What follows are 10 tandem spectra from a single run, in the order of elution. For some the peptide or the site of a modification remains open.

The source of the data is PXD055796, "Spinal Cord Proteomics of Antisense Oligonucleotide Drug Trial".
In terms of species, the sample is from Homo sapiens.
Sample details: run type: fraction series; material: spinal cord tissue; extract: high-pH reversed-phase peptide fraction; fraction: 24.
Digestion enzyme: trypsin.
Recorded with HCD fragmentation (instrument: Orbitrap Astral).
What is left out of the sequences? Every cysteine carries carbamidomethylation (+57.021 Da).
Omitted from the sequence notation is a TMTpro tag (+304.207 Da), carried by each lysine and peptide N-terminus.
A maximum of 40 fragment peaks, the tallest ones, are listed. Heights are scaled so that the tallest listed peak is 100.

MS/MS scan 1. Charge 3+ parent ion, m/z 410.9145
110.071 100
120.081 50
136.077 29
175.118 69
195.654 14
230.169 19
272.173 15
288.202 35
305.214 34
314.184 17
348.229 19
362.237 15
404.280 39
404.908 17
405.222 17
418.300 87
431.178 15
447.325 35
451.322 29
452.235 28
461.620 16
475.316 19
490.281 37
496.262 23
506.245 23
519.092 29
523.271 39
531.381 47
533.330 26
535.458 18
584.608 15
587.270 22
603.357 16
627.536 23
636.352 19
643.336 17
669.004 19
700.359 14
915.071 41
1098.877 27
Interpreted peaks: 110.071 imm(H), 175.118 y1, 305.214 tag ion, 404.908 parent-H2O 3+, 418.300 b1, 452.235 y4-CH4SO, 523.271 y5-CH4SO, 531.381 b2, 587.270 y5, 636.352 y6-CH4SO, 700.359 y6
Candidate sequences:
1) LLLAGM[Oxidation]HR	0.95
Chemical formula: C48[13C]7H96N14[15N]2O13S
Precursor neutral mass: 1229.722 Da

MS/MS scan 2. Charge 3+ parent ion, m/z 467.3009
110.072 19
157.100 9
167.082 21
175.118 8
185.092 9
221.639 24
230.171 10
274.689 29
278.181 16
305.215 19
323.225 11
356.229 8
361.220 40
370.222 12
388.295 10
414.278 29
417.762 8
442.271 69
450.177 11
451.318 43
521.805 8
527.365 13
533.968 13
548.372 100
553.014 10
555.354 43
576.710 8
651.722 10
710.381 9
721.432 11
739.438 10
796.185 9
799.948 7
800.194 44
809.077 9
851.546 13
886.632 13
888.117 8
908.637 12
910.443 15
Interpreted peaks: 110.072 imm(H), 167.082 int PS-H2O, 185.092 int PS, 221.639 b1 2+, 274.689 y2 2+, 278.181 b2 2+, 305.215 tag ion, 361.220 b4-H2O 2+, 370.222 b4 2+, 414.278 a1, 417.762 b5-H2O 2+, 442.271 b1, 451.318 y1, 527.365 a2, 548.372 y2, 555.354 b2, 721.432 b4-H2O, 739.438 b4
Candidate sequences:
1) HLPSLPK	0.95
Chemical formula: C53[13C]14H112N12[15N]4O15
Precursor neutral mass: 1398.881 Da

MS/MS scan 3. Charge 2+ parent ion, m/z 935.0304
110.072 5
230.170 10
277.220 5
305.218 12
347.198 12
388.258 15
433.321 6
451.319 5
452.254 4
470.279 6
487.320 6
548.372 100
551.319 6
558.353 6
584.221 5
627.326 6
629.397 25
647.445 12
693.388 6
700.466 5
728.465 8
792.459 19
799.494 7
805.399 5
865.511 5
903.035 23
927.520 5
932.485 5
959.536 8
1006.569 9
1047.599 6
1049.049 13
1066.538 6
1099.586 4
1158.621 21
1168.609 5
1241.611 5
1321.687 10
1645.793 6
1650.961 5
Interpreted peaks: 451.319 y1, 452.254 b1, 487.320 b2-CH4SO, 548.372 y2, 551.319 b2, 558.353 b3-CH4SO, 629.397 b4-CH4SO, 647.445 y3, 693.388 b4, 728.465 b5-CH4SO, 792.459 b5, 799.494 b6-CH4SO, 903.035 parent-CH4SO 2+, 1006.569 y6, 1158.621 b9-CH4SO, 1321.687 b10
Candidate sequences:
1) M[Oxidation]VAAVACAQVPK	0.99
Chemical formula: C69[13C]14H143N17[15N]4O22S2
Precursor neutral mass: 1868.046 Da

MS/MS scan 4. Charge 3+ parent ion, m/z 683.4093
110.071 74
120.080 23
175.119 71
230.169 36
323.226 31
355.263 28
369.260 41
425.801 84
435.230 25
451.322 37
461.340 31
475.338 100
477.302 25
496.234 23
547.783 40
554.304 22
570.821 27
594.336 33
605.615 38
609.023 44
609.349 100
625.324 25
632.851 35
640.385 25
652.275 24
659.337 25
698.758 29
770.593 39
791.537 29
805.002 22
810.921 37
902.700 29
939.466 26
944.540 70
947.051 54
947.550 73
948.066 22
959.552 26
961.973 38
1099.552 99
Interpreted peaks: 110.071 imm(H), 120.080 imm(F), 175.119 y1, 369.260 b1 2+, 425.801 b2 2+, 475.338 b3 2+, 554.304 y4, 659.337 int PFATEL, 1099.552 y9
Candidate sequences:
1) KLVPFATELHER	0.90
Chemical formula: C82[13C]14H156N20[15N]4O24
Precursor neutral mass: 2047.206 Da

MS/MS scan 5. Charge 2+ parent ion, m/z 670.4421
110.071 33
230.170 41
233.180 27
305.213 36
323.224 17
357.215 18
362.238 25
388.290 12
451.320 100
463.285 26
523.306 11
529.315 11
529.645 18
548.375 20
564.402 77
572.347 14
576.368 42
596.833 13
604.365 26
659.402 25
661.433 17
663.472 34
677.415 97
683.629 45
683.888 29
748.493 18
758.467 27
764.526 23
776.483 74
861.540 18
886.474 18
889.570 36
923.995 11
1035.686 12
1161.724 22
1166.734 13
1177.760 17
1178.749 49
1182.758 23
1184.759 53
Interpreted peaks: 305.213 tag ion, 362.238 b1, 451.320 y1, 463.285 b2, 548.375 a3, 564.402 y2, 576.368 b3, 659.402 b4-H2O, 661.433 parent-H2O 2+, 663.472 y3, 677.415 b4, 748.493 a5, 758.467 b5-H2O, 764.526 y4, 776.483 b5, 889.570 b6
Candidate sequences:
1) GTLTVLK	0.99
Chemical formula: C49[13C]14H112N10[15N]4O16
Precursor neutral mass: 1338.870 Da

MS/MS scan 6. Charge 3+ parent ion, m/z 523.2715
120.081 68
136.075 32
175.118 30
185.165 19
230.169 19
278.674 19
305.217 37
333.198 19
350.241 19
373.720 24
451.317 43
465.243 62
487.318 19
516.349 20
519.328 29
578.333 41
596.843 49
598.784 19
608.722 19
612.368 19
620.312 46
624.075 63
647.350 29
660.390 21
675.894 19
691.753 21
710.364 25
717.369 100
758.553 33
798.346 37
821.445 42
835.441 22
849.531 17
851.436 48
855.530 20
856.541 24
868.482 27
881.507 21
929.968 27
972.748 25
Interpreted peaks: 120.081 imm(F), 175.118 y1, 465.243 b1, 578.333 b2, 620.312 y6, 710.364 a3, 717.369 y7, 851.436 b4
Candidate sequences:
1) CLCLPGFSGPR	0.98
Chemical formula: C62[13C]7H111N17[15N]2O18S2
Precursor neutral mass: 1566.793 Da

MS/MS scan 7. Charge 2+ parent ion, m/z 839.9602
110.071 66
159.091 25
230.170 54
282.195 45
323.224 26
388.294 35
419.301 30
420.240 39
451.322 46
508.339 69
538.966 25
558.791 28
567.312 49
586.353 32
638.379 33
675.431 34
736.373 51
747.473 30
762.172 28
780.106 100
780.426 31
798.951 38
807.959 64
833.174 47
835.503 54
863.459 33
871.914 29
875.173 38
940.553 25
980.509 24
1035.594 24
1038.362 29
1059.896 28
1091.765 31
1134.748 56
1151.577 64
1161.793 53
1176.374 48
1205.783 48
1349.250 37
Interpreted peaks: 420.240 b1, 451.322 y1, 508.339 y2, 567.312 b2, 638.379 a3, 780.426 b4, 835.503 y5-CH4SO, 863.459 b5-CH4SO
Candidate sequences:
1) DFVNM[Oxidation]MLGK	0.75
2) DFVNMM[Oxidation]LGK	0.20
The site of the modification is ambiguous.
Precursor neutral mass: 1677.906 Da

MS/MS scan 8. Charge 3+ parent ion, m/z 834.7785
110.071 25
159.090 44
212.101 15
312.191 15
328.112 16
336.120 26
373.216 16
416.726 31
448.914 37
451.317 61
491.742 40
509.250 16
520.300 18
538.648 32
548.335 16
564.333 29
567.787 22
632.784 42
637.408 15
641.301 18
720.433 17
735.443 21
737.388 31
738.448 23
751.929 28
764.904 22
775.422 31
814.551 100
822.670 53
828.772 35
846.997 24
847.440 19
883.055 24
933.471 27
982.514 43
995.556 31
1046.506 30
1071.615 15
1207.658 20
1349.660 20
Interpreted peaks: 159.090 imm(W), 336.120 int GYD, 451.317 y1, 564.333 b3, 637.408 y2, 720.433 y3-H2O, 738.448 y3, 775.422 b5, 828.772 parent-H2O 3+, 995.556 y5
Candidate sequences:
1) ASTPNGYDNGIIWATWK	0.90
Chemical formula: C103[13C]14H174N24[15N]4O32
Precursor neutral mass: 2501.314 Da

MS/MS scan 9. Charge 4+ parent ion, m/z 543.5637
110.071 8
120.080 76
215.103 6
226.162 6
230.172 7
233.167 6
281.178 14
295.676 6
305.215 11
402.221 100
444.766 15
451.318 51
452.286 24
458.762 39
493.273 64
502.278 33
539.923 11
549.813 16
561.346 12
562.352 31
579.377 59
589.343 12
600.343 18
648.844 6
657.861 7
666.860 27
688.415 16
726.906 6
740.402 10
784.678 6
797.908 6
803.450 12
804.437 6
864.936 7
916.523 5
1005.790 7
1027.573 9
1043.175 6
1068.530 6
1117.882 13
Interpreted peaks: 110.071 imm(H), 120.080 imm(F), 215.103 int VD, 226.162 y1 2+, 305.215 tag ion, 402.221 b4 2+, 451.318 y1, 452.286 b1, 458.762 b5 2+, 493.273 b6-H2O 2+, 502.278 b6 2+, 549.813 b7-H2O 2+, 561.346 a2, 562.352 y2-NH3, 579.377 y2, 589.343 b2, 600.343 b8-H2O 2+, 657.861 b9-H2O 2+, 666.860 b9 2+, 688.415 b3, 740.402 b10 2+, 803.450 b4, 916.523 b5
Candidate sequences:
1) FHVDISLTDFIQK	0.99
Chemical formula: C89[13C]14H161N19[15N]4O27
Precursor neutral mass: 2170.226 Da

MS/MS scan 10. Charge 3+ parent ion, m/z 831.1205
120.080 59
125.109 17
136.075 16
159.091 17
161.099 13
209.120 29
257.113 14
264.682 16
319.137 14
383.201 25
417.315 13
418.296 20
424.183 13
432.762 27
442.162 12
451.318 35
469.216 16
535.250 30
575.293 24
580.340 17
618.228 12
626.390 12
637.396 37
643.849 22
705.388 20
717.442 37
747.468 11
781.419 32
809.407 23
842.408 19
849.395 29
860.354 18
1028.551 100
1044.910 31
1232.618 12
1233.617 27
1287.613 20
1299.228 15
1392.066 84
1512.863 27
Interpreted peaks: 120.080 imm(F), 136.075 imm(Y), 159.091 imm(W), 418.296 b1, 424.183 int PYY, 442.162 int YYD, 451.318 y1, 637.396 y2, 717.442 b4
Candidate sequences:
1) LGELFNPYYDPLQWK	0.90
Chemical formula: C108[13C]14H177N21[15N]4O30
Precursor neutral mass: 2490.340 Da